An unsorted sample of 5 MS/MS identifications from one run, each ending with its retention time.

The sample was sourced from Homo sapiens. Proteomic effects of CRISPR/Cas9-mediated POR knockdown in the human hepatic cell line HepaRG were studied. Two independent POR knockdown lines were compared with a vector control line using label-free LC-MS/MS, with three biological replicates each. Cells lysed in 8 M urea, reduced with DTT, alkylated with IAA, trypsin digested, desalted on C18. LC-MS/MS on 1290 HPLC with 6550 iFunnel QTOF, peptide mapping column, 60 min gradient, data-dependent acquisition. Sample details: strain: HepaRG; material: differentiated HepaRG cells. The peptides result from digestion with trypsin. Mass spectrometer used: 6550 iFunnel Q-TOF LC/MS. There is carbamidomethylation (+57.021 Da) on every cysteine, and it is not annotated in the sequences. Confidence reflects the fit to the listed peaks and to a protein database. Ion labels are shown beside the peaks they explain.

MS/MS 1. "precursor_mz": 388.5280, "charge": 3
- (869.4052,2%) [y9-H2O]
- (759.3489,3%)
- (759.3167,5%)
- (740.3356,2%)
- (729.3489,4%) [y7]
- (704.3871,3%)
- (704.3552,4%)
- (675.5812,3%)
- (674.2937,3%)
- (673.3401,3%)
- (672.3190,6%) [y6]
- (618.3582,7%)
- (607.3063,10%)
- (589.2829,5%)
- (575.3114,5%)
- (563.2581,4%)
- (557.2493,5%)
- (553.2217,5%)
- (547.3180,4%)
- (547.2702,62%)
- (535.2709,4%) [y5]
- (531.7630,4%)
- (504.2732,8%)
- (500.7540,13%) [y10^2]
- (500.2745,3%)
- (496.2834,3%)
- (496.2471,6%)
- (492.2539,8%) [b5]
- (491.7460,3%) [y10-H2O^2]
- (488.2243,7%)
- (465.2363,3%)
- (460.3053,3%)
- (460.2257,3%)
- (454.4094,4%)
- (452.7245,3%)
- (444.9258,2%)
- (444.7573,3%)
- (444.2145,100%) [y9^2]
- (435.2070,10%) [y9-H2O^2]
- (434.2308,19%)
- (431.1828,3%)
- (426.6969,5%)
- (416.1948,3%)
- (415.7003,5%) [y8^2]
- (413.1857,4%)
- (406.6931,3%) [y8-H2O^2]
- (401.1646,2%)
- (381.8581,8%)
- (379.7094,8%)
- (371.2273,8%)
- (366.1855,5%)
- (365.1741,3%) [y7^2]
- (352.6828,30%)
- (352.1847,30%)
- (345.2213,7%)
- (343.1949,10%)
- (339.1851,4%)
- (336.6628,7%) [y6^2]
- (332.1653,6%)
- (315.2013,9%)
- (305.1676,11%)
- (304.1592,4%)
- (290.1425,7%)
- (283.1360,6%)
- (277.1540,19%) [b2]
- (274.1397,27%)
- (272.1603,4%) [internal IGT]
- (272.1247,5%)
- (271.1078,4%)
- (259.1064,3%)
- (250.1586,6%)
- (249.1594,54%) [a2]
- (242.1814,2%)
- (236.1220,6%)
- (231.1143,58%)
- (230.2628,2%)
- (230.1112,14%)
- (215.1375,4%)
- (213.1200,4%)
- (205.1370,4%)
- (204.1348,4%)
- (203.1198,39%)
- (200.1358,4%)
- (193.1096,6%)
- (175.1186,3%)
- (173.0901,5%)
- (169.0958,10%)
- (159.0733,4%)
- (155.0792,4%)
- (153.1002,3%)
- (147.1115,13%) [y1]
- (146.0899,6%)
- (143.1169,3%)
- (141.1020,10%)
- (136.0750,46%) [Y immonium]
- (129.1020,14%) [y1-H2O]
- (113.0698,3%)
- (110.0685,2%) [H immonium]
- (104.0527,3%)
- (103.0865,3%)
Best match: YIGTGHADTTK (near certain, 99%)
Eluted at 6.2 min

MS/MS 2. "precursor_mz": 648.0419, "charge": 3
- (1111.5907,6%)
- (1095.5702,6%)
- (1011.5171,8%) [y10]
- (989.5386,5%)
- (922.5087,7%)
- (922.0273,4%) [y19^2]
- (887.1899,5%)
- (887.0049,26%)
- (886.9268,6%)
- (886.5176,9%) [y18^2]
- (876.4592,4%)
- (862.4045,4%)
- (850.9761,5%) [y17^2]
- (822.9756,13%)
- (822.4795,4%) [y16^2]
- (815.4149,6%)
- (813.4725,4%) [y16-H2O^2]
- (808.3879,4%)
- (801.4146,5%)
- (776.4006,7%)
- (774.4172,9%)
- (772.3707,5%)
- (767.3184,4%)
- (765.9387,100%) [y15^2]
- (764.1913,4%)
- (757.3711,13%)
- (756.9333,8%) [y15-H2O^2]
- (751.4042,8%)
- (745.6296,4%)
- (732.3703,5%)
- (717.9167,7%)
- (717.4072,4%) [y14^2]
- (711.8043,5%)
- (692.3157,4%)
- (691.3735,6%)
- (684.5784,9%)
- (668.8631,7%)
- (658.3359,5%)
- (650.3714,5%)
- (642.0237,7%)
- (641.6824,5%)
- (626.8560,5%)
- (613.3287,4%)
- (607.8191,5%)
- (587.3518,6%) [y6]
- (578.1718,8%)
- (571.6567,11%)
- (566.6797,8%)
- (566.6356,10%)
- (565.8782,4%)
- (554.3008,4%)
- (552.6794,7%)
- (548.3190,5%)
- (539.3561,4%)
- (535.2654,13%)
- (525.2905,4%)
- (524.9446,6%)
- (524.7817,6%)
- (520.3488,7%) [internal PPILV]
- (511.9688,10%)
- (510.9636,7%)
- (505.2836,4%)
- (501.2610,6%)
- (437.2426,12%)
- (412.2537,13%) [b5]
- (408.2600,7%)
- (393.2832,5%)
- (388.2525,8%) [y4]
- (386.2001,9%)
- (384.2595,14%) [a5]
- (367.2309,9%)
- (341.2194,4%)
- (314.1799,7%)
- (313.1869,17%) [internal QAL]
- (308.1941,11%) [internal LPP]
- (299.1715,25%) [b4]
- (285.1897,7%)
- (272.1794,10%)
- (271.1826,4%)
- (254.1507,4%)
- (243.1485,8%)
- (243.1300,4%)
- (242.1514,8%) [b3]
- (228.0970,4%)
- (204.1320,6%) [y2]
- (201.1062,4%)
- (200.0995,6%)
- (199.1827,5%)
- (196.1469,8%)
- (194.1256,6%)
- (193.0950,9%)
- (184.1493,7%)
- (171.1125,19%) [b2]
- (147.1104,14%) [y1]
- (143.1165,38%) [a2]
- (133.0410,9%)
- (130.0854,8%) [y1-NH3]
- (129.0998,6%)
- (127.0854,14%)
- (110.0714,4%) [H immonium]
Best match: VAAGLPPILVHTDAAQALGK (near certain, 99%)
Eluted at 34.5 min

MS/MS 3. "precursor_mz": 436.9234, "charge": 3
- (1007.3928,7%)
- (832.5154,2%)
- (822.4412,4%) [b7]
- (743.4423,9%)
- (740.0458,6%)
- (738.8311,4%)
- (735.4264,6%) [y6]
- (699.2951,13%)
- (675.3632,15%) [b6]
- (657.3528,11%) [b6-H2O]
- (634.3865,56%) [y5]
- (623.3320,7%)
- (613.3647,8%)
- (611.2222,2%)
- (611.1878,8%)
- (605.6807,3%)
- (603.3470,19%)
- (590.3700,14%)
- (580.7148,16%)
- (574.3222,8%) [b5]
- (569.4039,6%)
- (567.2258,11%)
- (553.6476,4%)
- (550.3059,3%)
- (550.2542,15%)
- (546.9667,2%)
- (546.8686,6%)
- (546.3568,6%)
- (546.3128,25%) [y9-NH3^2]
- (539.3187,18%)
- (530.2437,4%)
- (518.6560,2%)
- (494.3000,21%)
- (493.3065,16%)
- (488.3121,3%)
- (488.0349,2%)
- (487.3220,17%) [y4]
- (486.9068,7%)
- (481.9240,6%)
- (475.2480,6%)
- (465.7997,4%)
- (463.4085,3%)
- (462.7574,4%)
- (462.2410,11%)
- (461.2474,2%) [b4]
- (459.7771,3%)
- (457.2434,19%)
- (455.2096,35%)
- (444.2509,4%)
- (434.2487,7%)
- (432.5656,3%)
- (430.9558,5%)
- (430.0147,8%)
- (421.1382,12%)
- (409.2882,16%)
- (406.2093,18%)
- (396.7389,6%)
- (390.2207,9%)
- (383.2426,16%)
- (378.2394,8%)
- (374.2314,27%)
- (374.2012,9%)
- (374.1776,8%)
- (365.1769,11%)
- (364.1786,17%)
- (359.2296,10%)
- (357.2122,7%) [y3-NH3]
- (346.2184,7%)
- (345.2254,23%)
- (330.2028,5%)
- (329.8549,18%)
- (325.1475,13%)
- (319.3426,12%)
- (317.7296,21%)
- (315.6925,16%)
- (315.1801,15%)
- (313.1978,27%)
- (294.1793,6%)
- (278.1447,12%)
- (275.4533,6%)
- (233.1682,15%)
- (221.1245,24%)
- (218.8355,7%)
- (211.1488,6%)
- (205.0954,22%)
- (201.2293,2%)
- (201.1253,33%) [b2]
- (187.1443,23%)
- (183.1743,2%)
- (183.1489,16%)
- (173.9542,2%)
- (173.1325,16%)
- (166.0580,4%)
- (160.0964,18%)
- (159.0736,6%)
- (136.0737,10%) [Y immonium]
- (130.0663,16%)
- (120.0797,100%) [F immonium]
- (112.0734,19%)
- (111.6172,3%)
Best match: SLYPLTFIQVK (near certain, 98%)
Eluted at 40.4 min

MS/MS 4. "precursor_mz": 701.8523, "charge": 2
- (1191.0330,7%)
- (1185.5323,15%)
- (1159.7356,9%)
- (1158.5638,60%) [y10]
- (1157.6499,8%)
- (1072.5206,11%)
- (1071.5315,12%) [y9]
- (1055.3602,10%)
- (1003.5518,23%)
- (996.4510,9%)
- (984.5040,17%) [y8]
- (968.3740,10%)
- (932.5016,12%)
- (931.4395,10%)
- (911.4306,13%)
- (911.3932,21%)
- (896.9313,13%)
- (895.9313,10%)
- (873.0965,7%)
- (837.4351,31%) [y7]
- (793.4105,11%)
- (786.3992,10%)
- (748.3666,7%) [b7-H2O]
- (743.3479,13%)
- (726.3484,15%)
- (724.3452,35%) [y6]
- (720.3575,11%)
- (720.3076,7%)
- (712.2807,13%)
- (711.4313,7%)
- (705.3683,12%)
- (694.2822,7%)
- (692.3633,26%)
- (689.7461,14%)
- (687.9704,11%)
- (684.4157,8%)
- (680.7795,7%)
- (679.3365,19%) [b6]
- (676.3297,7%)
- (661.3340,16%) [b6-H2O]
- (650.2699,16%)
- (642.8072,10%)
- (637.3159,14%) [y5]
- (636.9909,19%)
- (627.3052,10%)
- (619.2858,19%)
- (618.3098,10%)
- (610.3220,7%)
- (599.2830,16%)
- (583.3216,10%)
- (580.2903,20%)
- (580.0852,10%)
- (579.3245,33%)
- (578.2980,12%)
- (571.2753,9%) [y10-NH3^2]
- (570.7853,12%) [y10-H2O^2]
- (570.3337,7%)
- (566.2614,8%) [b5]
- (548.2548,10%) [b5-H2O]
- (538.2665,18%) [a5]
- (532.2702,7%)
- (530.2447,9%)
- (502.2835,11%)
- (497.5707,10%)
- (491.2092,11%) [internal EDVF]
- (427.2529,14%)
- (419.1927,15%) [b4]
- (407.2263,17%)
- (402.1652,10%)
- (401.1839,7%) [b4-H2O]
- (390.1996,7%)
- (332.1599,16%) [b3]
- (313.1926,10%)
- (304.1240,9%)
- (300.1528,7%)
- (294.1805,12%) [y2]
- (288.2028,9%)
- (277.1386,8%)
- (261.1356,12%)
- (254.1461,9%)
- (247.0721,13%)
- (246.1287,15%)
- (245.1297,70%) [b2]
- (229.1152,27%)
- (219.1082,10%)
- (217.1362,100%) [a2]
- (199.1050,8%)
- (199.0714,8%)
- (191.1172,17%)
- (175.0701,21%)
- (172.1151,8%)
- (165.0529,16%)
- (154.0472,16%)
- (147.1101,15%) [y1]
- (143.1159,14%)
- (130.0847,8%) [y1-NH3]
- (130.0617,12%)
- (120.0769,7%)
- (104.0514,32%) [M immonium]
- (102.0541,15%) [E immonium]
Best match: MLSSFLSEDVFK (near certain, 99%)
Eluted at 39.0 min

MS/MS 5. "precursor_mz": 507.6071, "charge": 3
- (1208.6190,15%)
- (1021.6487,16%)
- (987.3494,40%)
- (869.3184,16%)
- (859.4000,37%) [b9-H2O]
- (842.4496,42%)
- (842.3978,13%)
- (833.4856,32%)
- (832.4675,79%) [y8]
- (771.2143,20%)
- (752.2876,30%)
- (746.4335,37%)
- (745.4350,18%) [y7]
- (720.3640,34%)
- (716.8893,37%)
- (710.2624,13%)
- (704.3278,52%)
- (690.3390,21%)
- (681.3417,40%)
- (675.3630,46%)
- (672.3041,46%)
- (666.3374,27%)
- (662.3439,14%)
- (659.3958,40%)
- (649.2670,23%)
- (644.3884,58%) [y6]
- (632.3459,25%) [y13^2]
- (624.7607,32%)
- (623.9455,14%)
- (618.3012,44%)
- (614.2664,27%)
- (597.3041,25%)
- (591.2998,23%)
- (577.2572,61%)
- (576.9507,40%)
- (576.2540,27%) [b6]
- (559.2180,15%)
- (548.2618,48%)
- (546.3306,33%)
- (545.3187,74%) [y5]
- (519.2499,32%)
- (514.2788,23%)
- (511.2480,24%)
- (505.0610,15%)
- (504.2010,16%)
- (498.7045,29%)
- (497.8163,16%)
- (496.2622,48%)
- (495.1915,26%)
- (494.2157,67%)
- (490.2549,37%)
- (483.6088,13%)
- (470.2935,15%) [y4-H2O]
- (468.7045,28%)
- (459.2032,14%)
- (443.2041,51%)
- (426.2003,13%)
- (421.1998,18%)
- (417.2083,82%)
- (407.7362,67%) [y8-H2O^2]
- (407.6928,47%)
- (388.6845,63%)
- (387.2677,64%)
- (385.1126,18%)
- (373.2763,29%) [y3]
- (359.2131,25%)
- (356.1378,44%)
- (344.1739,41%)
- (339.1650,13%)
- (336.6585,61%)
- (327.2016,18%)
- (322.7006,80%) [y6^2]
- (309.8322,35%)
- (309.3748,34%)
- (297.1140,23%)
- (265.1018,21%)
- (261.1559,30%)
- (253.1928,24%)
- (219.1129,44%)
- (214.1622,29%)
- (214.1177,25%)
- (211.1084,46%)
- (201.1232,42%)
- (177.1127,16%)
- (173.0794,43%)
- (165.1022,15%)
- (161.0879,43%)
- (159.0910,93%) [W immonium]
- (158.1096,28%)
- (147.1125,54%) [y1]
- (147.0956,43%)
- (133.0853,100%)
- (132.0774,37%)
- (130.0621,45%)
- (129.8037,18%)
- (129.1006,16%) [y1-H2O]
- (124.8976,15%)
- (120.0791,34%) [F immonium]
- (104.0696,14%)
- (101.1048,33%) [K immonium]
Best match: WAGGGFLSTVGDLLK (near certain, 99%)
Eluted at 47.0 min